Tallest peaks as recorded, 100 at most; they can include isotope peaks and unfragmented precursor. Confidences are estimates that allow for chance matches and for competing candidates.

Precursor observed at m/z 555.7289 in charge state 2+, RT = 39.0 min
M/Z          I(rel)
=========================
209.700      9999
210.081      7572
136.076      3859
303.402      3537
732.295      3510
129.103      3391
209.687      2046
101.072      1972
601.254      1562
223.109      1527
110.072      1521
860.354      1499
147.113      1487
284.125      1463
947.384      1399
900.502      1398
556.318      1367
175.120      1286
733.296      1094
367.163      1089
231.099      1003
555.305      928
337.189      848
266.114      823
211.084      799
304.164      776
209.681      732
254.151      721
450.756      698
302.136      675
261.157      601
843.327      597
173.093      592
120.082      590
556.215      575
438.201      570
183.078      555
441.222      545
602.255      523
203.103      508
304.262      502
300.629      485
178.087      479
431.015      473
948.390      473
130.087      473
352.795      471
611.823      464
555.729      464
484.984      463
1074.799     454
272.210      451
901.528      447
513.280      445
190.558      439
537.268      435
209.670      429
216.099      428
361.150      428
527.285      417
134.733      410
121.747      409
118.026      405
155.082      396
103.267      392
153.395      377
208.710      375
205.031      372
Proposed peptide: YSQMC[+57.0215]HER, high
Mods: carbamidomethylation on C5; Theoretical neutral mass: 1109.4382 Da; Mass error: +4.5 ppm; Explained intensity: 29%; Backbone bonds with an ion: 7 of 7
Matched peaks:
mz,ion
136.076,imm Y
732.295,y5
101.072,imm Q
601.254,y4
223.109,a2
110.072,imm H
860.354,y6
947.384,y7
175.120,y1
733.296,y5+i
304.164,y2
843.327,y6-NH3
441.222,y3
602.255,y4+i
948.390,y7+i
555.729,prec(2+)
361.150,b3-H2O

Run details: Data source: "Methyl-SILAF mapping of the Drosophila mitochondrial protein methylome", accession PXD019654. The sample originates from Drosophila melanogaster. The protease used was trypsin. Fragmentation mode: HCD.